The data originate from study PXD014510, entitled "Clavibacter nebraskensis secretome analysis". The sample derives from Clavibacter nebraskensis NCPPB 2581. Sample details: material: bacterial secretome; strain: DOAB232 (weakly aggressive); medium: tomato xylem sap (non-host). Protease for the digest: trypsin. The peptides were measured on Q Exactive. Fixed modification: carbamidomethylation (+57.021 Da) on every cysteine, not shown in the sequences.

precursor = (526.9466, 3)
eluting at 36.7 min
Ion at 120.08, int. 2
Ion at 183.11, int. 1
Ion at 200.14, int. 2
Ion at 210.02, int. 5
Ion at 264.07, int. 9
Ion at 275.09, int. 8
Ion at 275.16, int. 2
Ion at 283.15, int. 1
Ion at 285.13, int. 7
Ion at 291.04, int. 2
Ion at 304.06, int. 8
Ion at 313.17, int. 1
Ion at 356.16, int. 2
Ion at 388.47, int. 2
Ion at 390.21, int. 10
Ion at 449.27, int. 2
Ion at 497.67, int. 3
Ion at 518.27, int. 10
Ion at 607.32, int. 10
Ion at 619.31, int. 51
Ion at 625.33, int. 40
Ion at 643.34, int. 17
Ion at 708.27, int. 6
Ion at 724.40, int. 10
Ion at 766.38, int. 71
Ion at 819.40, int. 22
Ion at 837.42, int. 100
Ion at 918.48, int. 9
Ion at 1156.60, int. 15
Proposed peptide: QVASGTVVAFTQSGAR (fairly confident, 90%)
Monoisotopic mass: 1577.8162 Da | Bond coverage: 6 of 15 | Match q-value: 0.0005 | Protein: Hypothetical secreted protein (CMN_01218, A0AAI8ZHN6) | Location: 281-296
Peak identities:
Ion at 120.08, int. 2 immonium F
Ion at 183.11, int. 1 unknown
Ion at 200.14, int. 2 a(2)
Ion at 210.02, int. 5 unknown
Ion at 264.07, int. 9 unknown
Ion at 275.09, int. 8 unknown
Ion at 275.16, int. 2 unknown
Ion at 283.15, int. 1 unknown
Ion at 285.13, int. 7 unknown
Ion at 291.04, int. 2 unknown
Ion at 304.06, int. 8 unknown
Ion at 313.17, int. 1 unknown
Ion at 356.16, int. 2 unknown
Ion at 388.47, int. 2 unknown
Ion at 390.21, int. 10 y(4)
Ion at 449.27, int. 2 unknown
Ion at 497.67, int. 3 unknown
Ion at 518.27, int. 10 y(5)
Ion at 607.32, int. 10 unknown
Ion at 619.31, int. 51 y(6)
Ion at 625.33, int. 40 b(7)-H2O
Ion at 643.34, int. 17 b(7)
Ion at 708.27, int. 6 unknown
Ion at 724.40, int. 10 b(8)-H2O
Ion at 766.38, int. 71 y(7)
Ion at 819.40, int. 22 y(8)-H2O
Ion at 837.42, int. 100 y(8)
Ion at 918.48, int. 9 y(9)-H2O
Ion at 1156.60, int. 15 unknown